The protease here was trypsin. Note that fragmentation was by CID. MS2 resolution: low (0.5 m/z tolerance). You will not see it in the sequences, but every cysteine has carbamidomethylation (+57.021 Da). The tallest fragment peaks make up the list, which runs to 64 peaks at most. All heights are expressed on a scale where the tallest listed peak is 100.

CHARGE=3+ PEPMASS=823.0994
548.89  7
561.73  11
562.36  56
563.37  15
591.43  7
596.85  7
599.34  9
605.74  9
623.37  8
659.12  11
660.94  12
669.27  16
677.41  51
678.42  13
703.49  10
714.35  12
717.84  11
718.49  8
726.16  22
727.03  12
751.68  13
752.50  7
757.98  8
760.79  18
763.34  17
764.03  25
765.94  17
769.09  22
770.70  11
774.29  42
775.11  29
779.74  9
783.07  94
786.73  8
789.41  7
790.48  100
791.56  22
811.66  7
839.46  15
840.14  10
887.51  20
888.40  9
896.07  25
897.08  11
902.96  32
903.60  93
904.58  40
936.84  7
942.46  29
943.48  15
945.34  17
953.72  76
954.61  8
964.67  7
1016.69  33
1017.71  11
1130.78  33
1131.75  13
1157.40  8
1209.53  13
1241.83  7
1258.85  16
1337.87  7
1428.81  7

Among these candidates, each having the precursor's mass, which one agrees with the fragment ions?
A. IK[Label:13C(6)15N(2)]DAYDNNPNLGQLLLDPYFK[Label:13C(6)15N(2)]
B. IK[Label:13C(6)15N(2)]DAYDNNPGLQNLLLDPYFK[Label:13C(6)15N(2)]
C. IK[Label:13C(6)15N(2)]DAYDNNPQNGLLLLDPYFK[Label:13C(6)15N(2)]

Answer: B
Matched b and y ions by option: 16 for A, 23 for B and 16 for C.

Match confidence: confident, 99%
What each peak is: y4 562.36, y5 +D 677.41, y6 +L 790.48, y7 +L 903.60, y8 +L 1016.69, y9 +N 1130.78, y10 +Q 1258.85, y12 +GL 1428.81, b5 599.34, b6 +D 714.35, b8 +NN 942.46, b10(2+) +PG 548.89, b11 +L 1209.53, b12 +Q 1337.87, b12(2+) 669.27, b14(2+) +NL 783.07, b15(2+) +L 839.46, b16(2+) +L 896.07, b17(2+) +D 953.72, b20(2+) +PYF 1157.40, y10-NH3 1241.83, y14-H2O(2+) 811.66, y4 M+1 563.37, y5 M+1 678.42, y6 M+1 791.56, y7 M+1 904.58, b8 M+1 943.48, y8 M+1 1017.71, y9 M+1 1131.75